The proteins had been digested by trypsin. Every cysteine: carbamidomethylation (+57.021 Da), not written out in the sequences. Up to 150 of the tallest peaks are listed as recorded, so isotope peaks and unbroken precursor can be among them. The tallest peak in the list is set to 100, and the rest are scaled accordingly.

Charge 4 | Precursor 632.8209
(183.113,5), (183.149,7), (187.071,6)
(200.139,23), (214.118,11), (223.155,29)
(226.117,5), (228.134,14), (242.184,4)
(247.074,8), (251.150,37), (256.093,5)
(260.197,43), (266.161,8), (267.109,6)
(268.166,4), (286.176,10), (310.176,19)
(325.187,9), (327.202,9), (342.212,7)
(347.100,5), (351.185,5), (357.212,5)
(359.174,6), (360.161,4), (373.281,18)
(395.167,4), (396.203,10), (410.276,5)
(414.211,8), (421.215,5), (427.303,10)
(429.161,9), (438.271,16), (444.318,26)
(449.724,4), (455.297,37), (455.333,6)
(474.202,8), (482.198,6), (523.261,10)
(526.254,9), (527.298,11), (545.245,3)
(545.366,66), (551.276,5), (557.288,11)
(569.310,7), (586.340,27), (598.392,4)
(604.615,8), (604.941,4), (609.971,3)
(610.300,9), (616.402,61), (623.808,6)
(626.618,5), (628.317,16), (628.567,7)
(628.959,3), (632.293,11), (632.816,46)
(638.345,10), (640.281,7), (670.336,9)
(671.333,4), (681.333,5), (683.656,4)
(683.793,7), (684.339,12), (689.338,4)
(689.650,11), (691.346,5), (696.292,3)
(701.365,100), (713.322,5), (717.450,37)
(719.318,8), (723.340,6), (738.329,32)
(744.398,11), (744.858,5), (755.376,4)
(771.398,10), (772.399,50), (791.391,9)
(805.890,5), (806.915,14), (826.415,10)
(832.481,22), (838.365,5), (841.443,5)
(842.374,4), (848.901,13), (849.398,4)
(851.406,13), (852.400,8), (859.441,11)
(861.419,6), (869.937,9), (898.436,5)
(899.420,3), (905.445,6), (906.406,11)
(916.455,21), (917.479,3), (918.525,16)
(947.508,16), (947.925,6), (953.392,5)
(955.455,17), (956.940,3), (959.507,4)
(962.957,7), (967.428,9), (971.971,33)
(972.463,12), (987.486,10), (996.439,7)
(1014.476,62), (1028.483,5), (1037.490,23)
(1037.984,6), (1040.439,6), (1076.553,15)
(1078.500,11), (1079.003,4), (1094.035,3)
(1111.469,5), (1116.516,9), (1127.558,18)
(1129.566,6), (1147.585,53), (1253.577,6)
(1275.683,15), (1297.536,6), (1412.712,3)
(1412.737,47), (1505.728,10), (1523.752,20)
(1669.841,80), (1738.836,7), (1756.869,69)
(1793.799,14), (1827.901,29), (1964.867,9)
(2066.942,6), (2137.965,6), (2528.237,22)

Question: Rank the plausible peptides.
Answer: KVNLMDASGAEHKAEDDTATAILK, probability 99%

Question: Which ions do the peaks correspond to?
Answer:
* 187.071 = int(DA)
* 200.139 = int(KA)
* 214.118 = int(VN)
* 228.134 = int(NL)
* 242.184 = y2-H2O
* 247.074 = int(MD)
* 260.197 = y2
* 266.161 = int(HK)
* 267.109 = int(EH)
* 268.166 = int(TAI-H2O)
* 286.176 = int(TAI)
* 325.187 = b3-NH3
* 327.202 = int(VNL)
* 342.212 = b3
* 351.185 = b6++
* 357.212 = int(ATAI)
* 359.174 = int(NLM)
* 360.161 = int(LMD)
* 373.281 = y3
* 395.167 = int(GAEH)
* 421.215 = b8-H2O++
* 427.303 = a4
* 438.271 = b4-NH3
* 444.318 = y4
* 449.724 = b9-H2O++
* 455.297 = b4
* 474.202 = int(NLMD)
* 545.366 = y5
* 557.288 = y16+++
* 569.310 = b5-NH3
* 586.340 = b5
* 598.392 = y6-H2O
* 604.615 = b17+++
* 609.971 = y18+++
* 616.402 = y6
* 628.317 = prec-H2O++++
* 628.567 = prec-NH3++++
* 638.345 = y12++
* 684.339 = b6-NH3
* 691.346 = b13++
* 701.365 = b6
* 717.450 = y7
* 755.376 = b7-NH3
* 771.398 = y14++
* 772.399 = b7
* 791.391 = b15++
* 806.915 = y15++
* 826.415 = y16-H2O++
* 832.481 = y8
* 848.901 = b16++
* 849.398 = b16++ isotope
* 859.441 = b8
* 869.937 = y17-H2O++
* 898.436 = b9-H2O
* 899.420 = b9-NH3
* 905.445 = y18-H2O++
* 906.406 = b17++
* 916.455 = b9
* 947.508 = y9
* 947.925 = b18-H2O++
* 956.940 = b18++
* 962.957 = y19-H2O++
* 971.971 = y19++
* 987.486 = b10
* 1028.483 = y20-H2O++
* 1037.490 = y20++
* 1037.984 = y20++ isotope
* 1076.553 = y10
* 1078.500 = b21++
* 1079.003 = b21++ isotope
* 1094.035 = y21++
* 1116.516 = b11
* 1129.566 = y11-H2O
* 1147.585 = y11
* 1253.577 = b12
* 1275.683 = y12
* 1412.737 = y13
* 1523.752 = y14-H2O
* 1669.841 = y16
* 1738.836 = y17-H2O
* 1756.869 = y17
* 1793.799 = b17-H2O
* 1827.901 = y18
* 2066.942 = b20-H2O
* 2137.965 = b21-H2O

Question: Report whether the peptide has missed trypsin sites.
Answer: The number of missed sites is 2: after K1 and K13.

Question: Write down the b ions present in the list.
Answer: b3, b4, b5, b6, b7, b8, b9, b10, b11, b12, b13, b15, b16, b17, b18 and b21.